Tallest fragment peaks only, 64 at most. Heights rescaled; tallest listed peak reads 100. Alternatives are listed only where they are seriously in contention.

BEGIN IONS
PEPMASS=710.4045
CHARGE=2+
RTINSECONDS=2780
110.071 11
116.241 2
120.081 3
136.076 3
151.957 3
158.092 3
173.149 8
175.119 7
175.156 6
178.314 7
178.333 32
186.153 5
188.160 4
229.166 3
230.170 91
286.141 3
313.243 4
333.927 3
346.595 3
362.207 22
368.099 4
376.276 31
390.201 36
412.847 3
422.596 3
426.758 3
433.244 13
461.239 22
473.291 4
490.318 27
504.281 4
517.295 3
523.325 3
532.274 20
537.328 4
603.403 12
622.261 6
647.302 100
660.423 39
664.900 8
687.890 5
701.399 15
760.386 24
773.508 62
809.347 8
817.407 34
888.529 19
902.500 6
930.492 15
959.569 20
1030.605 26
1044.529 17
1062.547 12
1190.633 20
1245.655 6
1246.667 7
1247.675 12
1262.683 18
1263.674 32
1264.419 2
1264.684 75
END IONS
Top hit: (+229.16)-C(+57.02)AADLGLNK(+229.16) - 0.99
Mods: a TMT 6/10/11-plex tag on the N-terminus, carbamidomethylation on C1 and a TMT 6/10/11-plex tag on K9
Monoisotopic mass: 1418.7957 Da
Explained intensity: 66%
Bond coverage: 8 of 8
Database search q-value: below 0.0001
Protein match: Adenosine 5'-monophosphoramidase HINT1 (HINT1, P49773)
Location: 84-92
Neutral mass: 1418.794 Da
Order not fixed by the main ion series: none
Identified fragments: 230.170 = tag ion; 286.141 = int. DLG; 362.207 = a(1); 376.276 = y(1); 390.201 = b(1); 433.244 = a(2); 461.239 = b(2); 473.291 = y(2)-NH3; 490.318 = y(2); 504.281 = a(3); 532.274 = b(3); 603.403 = y(3); 647.302 = b(4); 660.423 = y(4); 701.399 = prec-H2O++; 760.386 = b(5); 773.508 = y(5); 817.407 = b(6); 888.529 = y(6); 902.500 = a(7); 930.492 = b(7); 959.569 = y(7); 1030.605 = y(8); 1044.529 = b(8)

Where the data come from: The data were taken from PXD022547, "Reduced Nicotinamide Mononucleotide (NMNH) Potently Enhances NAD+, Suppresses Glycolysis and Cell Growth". Source species: Homo sapiens. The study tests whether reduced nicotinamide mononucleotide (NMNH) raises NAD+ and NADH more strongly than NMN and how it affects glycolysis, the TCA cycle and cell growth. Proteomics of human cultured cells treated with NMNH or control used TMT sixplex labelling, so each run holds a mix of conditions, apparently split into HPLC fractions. Recorded for this sample: material: cultured cells. The digest was prepared with trypsin. The peptide ions were fragmented by HCD; the mass spectrometer was Orbitrap Fusion Lumos.